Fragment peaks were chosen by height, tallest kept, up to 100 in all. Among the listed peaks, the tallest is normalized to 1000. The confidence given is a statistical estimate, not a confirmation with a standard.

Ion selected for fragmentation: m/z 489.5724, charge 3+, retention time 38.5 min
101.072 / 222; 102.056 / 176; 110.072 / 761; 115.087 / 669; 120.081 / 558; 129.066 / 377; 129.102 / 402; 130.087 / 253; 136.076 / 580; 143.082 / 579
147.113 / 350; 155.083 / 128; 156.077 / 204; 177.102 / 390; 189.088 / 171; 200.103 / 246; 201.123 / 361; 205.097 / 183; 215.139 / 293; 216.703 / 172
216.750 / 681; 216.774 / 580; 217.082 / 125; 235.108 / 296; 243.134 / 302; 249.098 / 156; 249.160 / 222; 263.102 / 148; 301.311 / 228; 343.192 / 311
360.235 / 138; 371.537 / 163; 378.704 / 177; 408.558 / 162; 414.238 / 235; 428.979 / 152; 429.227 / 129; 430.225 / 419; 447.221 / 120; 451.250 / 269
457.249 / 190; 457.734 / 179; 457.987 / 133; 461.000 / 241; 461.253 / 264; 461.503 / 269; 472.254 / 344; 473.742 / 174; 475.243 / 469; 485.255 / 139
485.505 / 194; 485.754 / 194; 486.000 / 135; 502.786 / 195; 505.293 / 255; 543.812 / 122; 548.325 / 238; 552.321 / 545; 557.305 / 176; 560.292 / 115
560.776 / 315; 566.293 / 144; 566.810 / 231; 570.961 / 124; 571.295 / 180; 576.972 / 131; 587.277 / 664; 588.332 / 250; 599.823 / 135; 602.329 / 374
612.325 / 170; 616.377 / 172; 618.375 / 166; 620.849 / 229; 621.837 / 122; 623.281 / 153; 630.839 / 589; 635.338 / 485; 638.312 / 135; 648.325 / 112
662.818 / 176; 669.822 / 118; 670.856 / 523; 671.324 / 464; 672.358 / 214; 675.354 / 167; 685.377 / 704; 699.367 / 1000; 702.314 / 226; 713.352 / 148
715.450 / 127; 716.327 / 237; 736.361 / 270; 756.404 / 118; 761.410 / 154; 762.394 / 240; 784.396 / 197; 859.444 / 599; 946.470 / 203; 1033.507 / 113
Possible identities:
1. AAGFSSSPSWEGRK 99%
Mods: none | Molecular formula: C64H95N19O21 | Error: +0.3 ppm | Share of listed intensity explained: 22% | Backbone bonds with an ion: 10 of 13 | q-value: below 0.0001 | Protein's organism: Mus musculus | Order not fixed by the main ion series: W10-E11, G12-R13
Fragment assignments: imm E (102.056), a2 (115.087), imm F (120.081), y1-H2O (129.102), y1-NH3 (130.087), b2 (143.082), y1 (147.113), b3 (200.103), y3 (360.235), y7²⁺ (430.225), y4-NH3 (472.254), y8²⁺ (473.742), y10²⁺ (560.776), y12²⁺ (662.818), y5 (675.354), y6 (762.394), y7 (859.444), y8 (946.470), y9 (1033.507)

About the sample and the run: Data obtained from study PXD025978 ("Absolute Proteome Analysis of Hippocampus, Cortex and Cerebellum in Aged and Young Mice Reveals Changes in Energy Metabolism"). Sample species: Mus musculus. Sample conditions: strain: C57BL/10J; extract: SDS lysate, MED FASP LysC and trypsin digest. The protease used was trypsin. Fragment spectra were generated by HCD and measured on Q Exactive HF.